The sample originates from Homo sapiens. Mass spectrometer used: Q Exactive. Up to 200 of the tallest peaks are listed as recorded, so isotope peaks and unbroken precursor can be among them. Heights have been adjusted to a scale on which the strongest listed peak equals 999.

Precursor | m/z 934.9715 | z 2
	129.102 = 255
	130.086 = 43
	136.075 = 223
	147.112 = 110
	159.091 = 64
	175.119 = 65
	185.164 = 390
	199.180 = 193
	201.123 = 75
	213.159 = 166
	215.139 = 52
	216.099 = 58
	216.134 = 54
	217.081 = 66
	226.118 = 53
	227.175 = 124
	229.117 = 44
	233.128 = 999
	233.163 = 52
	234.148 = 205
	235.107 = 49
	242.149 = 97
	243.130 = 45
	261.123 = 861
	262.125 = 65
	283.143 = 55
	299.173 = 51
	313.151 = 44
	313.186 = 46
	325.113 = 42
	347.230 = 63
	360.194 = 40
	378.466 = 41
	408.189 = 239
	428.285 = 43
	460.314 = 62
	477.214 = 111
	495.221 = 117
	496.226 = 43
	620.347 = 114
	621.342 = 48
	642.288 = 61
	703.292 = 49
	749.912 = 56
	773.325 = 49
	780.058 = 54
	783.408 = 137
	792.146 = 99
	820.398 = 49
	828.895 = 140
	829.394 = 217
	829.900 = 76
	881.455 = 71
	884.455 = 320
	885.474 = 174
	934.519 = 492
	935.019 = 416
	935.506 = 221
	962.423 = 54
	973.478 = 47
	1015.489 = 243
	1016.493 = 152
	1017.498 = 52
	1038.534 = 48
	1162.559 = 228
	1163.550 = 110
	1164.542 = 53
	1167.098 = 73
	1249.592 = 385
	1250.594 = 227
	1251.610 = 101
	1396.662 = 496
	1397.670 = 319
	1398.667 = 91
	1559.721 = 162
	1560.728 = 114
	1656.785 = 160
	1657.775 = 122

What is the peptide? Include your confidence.
  LVPYFSFMTYC[Carbamidomethyl]LISK: firm

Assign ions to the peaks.
233.128 [int. PY-CO], 261.123 [int. PY], 1396.662 [y11], 185.164 [a2], 1249.592 [b10], 884.455 [y7], 1397.670 [y11 M+1], 129.102 [y1-H2O], 1015.489 [y8], 408.189 [int. PYF], 1162.559 [y9], 1250.594 [b10 M+1], 136.075 [immonium Y], 829.394 [y13^2 M+1], 234.148 [y2], 199.180 [int. LI-CO], 213.159 [b2], 1559.721 [y12], 1656.785 [y13], 1016.493 [y8 M+1], 828.895 [y13^2], 783.408 [y6], 227.175 [int. LI], 1657.775 [y13 M+1], 495.221 [int. PYFS], 620.347 [b5], 1560.728 [y12 M+1], 1163.550 [y9 M+1], 147.112 [y1], 1251.610 [b10 M+2], 1398.667 [y11 M+2], 829.900 [y13^2 M+2], 201.123 [int. IS], 262.125 [int. PY M+1], 347.230 [y3], 460.314 [y4], 642.288 [int. PYFSF], 216.134 [y2-H2O], 1164.542 [y9 M+2], 1017.498 [y8 M+2], 820.398 [y13-NH3^2], 773.325 [int. PYFSFM], 235.107 [int. FS], 621.342 [b5 M+1], 130.086 [y1-NH3], 496.226 [int. PYFS M+1], 360.194 [int. VPY]

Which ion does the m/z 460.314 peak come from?
For m/z 460.314, the assignment is y4: the last 4 residues (LISK), charge 1+.

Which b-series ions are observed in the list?
b2, b5 and b10.

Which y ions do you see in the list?
y1, y2, y3, y4, y6, y7, y8, y9, y11, y12 and y13.

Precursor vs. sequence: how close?
With a calculated m/z of 934.9699, the error comes to +1.7 ppm.